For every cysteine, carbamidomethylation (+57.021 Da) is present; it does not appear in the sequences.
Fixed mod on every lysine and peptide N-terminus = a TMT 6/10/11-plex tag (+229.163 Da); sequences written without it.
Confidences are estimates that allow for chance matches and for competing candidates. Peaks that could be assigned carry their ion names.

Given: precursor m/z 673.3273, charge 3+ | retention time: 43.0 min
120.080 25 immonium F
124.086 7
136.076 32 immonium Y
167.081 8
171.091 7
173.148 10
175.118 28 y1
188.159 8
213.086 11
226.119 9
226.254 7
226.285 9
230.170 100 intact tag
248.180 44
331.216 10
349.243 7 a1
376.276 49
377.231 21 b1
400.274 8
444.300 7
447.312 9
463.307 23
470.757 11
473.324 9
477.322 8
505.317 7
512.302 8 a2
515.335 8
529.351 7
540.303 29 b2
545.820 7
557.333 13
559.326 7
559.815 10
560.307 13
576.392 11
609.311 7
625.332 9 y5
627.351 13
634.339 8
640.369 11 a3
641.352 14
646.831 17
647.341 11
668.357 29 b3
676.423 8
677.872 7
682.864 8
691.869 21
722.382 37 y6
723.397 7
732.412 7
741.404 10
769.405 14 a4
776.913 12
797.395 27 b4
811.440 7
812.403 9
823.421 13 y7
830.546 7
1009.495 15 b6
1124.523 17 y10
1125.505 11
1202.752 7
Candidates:
1. FYQEPN[+0.9840]GETPSSLYR | high, 99%
Elemental formula: C88[13C]4H133N20[15N]O30
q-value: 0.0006
Species: Homo sapiens
Neutral mass: 2016.960 Da
Residues the ladder does not order: G7-E8, S11-Y14

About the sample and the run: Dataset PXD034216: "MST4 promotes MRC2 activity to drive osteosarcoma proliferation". The sample analysed here came from Homo sapiens. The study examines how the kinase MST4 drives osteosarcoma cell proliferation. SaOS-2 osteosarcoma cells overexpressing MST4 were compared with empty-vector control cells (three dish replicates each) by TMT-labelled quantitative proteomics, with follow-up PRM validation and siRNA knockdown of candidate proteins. Recorded for this sample: strain: SaOS-2; material: osteosarcoma cells; tmt mix: MST4 overexpression and empty vector control, three replicates each. The digestion used trypsin. The measurements used Orbitrap Fusion as the mass spectrometer and HCD for fragmentation.